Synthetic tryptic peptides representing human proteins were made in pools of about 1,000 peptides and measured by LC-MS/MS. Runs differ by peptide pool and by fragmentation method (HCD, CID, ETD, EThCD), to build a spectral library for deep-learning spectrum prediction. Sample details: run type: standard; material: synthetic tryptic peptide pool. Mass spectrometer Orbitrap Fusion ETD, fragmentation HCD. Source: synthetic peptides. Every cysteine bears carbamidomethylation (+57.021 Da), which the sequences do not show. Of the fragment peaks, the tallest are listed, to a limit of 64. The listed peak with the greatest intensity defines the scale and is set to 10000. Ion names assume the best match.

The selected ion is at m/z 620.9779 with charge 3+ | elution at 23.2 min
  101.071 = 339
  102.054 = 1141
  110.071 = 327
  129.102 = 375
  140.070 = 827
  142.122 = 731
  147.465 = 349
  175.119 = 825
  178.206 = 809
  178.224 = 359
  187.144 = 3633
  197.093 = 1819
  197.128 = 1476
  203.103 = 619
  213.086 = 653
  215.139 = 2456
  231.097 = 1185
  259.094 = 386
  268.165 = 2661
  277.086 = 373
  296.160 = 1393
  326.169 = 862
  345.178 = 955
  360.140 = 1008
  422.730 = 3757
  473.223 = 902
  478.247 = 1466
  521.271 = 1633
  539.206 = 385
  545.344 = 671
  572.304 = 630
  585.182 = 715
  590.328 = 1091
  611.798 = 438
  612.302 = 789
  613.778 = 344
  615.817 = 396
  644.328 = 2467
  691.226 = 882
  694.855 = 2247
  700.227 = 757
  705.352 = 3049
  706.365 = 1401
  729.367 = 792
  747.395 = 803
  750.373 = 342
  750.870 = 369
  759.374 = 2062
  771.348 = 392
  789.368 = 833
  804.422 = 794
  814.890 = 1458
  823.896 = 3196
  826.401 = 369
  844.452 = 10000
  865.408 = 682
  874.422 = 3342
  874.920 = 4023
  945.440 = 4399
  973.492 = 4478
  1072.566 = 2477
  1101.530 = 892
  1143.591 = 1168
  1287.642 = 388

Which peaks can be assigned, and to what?
  175.119 y1
  545.344 y4
  747.395 y6
  844.452 y7
  422.730 y7++
  973.492 y8
  1072.566 y9
  1143.591 y10
  572.304 y10++
  615.817 y11++
  1287.642 y12
  644.328 y12++
  694.855 y13++
  759.374 y14++
  823.896 y15++
  874.422 y16++
  215.139 b2
  473.223 b4
  789.368 b8
  478.247 y8-H2O++
  750.373 y14-H2O++
  750.870 y14-NH3++
  814.890 y15-H2O++
  865.408 y16-H2O++
  197.128 b2-H2O
  326.169 b3-H2O
  771.348 b8-H2O
  187.144 a2
  203.103 int. TE-CO
  213.086 int. TE-H2O
  231.097 int. TE
  259.094 int. EE
  360.140 int. TEE
  102.054 immonium E
  874.920 y16++ M+1

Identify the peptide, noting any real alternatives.
1) ITEETGSAVEPSDEIKR | confident, 99%

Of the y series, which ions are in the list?
y1, y4, y6, y7, y8, y9, y10, y11, y12, y13, y14, y15 and y16.